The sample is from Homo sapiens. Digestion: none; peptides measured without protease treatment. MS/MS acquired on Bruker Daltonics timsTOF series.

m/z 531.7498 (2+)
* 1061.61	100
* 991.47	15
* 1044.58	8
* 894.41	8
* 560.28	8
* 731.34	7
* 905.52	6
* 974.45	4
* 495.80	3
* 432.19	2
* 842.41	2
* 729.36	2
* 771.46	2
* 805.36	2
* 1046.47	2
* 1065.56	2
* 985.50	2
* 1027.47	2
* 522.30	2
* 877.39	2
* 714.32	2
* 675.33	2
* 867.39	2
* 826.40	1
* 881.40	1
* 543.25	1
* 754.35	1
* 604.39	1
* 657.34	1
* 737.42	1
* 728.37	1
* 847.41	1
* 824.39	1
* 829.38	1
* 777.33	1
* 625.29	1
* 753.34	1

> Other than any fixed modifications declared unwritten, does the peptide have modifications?
No, none to report.

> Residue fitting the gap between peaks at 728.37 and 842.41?
The gap comes to 114.04. The residue that fits is asparagine (N), residue mass 114.04.

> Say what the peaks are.
560.28 (y5), 731.34 (y7 +GN), 894.41 (y8 +Y), 991.47 (y9 +P), 728.37 (b7), 842.41 (b8 +N), 543.25 (y5-17), 714.32 (y7-17), 877.39 (y8-17), 974.45 (y9-17), 824.39 (b8-18), 432.19 (internal PYGN), 657.34 (internal PYGNPK)

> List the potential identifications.
APYGNPKNMA
Conf.: confident, 99%

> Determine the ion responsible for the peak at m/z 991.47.
Peak at m/z 991.47, assigned y9: the last 9 residues (PYGNPKNMA), charge 1+.